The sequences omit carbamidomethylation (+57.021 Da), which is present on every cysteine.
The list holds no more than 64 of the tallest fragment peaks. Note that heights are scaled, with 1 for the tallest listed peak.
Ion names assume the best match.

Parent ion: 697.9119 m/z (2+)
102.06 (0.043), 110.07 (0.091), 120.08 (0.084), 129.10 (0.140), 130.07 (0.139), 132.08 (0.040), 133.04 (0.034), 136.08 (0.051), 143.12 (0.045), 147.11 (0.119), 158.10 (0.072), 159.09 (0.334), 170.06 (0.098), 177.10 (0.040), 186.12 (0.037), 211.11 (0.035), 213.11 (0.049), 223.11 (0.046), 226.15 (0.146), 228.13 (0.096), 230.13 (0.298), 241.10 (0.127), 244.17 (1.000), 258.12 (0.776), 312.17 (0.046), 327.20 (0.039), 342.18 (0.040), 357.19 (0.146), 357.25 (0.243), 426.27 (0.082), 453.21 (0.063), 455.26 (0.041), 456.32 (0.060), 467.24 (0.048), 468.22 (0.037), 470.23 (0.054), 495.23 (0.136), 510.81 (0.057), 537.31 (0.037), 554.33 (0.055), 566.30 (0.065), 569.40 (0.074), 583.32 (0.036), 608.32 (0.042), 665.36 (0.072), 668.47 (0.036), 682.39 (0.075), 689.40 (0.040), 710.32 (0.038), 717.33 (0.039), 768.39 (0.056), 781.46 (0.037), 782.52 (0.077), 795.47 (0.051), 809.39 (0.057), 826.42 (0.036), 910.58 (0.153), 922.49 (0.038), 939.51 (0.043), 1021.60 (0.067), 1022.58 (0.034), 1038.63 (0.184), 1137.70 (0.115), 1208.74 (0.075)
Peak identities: y1-H2O at 129.10, y1 at 147.11, imm(W) at 159.09, y2-H2O at 226.15, internal VQ at 228.13, a2 at 230.13, y2 at 244.17, b2 at 258.12, internal NVL at 327.20, internal QNV at 342.18, b3 at 357.19, y3 at 357.25, internal NVLV at 426.27, internal QNVL at 455.26, y4 at 456.32, b4-H2O at 467.24, b4-NH3 at 468.22, internal VQQN at 470.23, y5 at 569.40, y6 at 668.47, p-NH3^2+ at 689.40, b6-NH3 at 710.32, y7 at 782.52, b7-NH3 at 809.39, b7 at 826.42, y8 at 910.58, b8-NH3 at 922.49, b8 at 939.51, y9-NH3 at 1021.60, y9 at 1038.63, y10 at 1137.70, y11 at 1208.74
Best match: WAVQQNVLVIPK [very high, 99%]
Modified residues: none
Chemical formula: C66H107N17O16
Calculated mass: 1393.8082 Da
Precursor error: +0.8 ppm
Backbone bonds with an ion: 11 of 11
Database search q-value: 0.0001
Organism: Psylliodes chrysocephalus
Precursor neutral mass: 1393.809 Da

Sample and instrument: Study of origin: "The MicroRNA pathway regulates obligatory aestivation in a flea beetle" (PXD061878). Sample source (organism): Psylliodes chrysocephalus. Enzyme used for proteolysis: trypsin. These are HCD spectra acquired on Q Exactive.